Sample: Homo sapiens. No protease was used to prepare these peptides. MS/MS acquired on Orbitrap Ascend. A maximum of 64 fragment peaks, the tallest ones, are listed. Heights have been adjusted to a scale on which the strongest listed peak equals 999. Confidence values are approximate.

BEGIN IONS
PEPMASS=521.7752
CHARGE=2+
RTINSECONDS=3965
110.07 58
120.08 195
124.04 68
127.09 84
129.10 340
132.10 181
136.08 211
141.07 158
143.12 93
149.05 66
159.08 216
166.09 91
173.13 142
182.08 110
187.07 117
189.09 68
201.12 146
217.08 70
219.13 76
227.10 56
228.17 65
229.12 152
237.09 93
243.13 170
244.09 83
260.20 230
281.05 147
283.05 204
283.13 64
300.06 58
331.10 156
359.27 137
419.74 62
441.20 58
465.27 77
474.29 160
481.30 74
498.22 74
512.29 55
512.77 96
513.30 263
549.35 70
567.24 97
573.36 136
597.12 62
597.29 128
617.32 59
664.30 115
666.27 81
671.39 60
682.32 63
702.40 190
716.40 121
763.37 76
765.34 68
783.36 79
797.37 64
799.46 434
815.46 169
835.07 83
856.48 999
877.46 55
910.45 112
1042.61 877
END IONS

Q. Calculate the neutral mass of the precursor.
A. M = (m/z − 1.00728) × 2 = 1041.536 Da.

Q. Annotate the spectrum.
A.
  132.10 y1
  159.08 a2
  187.07 b2
  244.09 b3
  260.20 y2
  359.27 y3
  419.74 y8-H2O++
  441.20 int(PEVD)
  474.29 y4
  512.77 precursor-H2O++
  573.36 y5
  666.27 b7-H2O
  702.40 y6
  765.34 b8-H2O
  783.36 b8
  799.46 y7
  856.48 y8

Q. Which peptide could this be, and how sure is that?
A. GEGPEVDVKL
Reliability: 99%

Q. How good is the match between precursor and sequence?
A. By calculation the m/z is 521.7744, which means an error of +1.5 ppm.